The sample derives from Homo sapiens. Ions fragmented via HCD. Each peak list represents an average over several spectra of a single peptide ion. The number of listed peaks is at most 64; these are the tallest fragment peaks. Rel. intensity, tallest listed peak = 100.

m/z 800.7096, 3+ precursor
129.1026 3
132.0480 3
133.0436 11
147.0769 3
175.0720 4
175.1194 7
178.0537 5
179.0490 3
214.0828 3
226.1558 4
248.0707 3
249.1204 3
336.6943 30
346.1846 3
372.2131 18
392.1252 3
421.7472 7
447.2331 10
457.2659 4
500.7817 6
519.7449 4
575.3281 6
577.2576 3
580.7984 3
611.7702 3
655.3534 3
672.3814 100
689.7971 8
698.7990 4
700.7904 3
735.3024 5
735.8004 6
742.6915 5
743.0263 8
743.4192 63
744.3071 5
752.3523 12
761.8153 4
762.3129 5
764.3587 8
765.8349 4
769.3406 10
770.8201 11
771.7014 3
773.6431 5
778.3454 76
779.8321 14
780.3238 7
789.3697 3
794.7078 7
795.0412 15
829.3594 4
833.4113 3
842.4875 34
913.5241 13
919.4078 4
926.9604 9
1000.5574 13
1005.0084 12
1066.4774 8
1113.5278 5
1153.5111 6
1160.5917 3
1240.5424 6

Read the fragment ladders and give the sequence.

The precursor sits at m/z 800.7096 with charge 3+, so the neutral mass is 2399.107 Da.

The y ions, taken from the C-terminus, build up from water plus a proton (19.018):
y1 175.1194: +156.1016 = R
y3 346.1846: +171.0652 = a gap that may be G + N (this step gives no order)
y4 447.2331: +101.0485 = T
y5 575.3281: +128.0950 = K
y6 672.3814: +97.0533 = P
y7 743.4192: +71.0378 = A
y8 842.4875: +99.0683 = V
y9 913.5241: +71.0366 = A
y10 1000.5574: +87.0333 = S
y ion 1160.5917: +160.0343 = a gap that may be C + G (this step gives no order)
Final y -> MH+: 1239.52 = unidentified residues

Reading the b ions from the N-terminus, with a proton (1.007) as the start:
b2 175.0720: +174.0647 = a gap that may be A + C, or S + S (this step gives no order)
b4 392.1252: +217.0532 = a gap that may be C + N (this step gives no order)
b ion 919.4078: +527.2826 = unidentified residues
b ion 1066.4774: +147.0696 = F
b ion 1153.5111: +87.0337 = S
b ion 1240.5424: +87.0313 = S

So far the sequence reads <gap 174.0647><gap 217.0532><gap 527.2826>FSS<gap 160.0343>SAVAPKT<gap 171.0652>R, with masses in place of the unread parts.

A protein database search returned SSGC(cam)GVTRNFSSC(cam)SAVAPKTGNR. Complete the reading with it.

- SS: calculated 174.064, observed 174.0647
- GC(cam): calculated 217.052, observed 217.0532
- GVTRN: calculated 527.282, observed 527.2826
- C(cam): calculated 160.031, observed 160.0343
- GN: calculated 171.064, observed 171.0652
The peptide's calculated mass is 2399.107 Da.

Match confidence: high, 99%
Explained peaks: 175.1194 -> y1; 346.1846 -> y3; 447.2331 -> y4; 575.3281 -> y5; 672.3814 -> y6; 336.6943 -> y6^2; 743.4192 -> y7; 372.2131 -> y7^2; 842.4875 -> y8; 421.7472 -> y8^2; 913.5241 -> y9; 457.2659 -> y9^2; 1000.5574 -> y10; 500.7817 -> y10^2; 1160.5917 -> y11; 580.7984 -> y11^2; 926.9604 -> y17^2; 1005.0084 -> y19^2; 742.6915 -> y21^3; 771.7014 -> y22^3; 175.0720 -> b2; 392.1252 -> b4; 919.4078 -> b9; 1066.4774 -> b10; 1153.5111 -> b11; 577.2576 -> b11^2; 1240.5424 -> b12; 700.7904 -> b13^2; 744.3071 -> b14^2; 779.8321 -> b15^2; 829.3594 -> b16^2; 655.3534 -> y6-NH3; 214.0828 -> b3-H2O; 611.7702 -> b12-H2O^2; 735.3024 -> b14-H2O^2; 735.8004 -> b14-NH3^2; 770.8201 -> b15-H2O^2; 147.0769 -> a2; 794.7078 -> prec-H2O^3; 795.0412 -> prec-NH3^3; 226.1558 -> int. PK; 248.0707 -> int. SC(cam); 133.0436 -> imm C(cam); 743.0263 -> y21^3+i; 780.3238 -> b15^2+i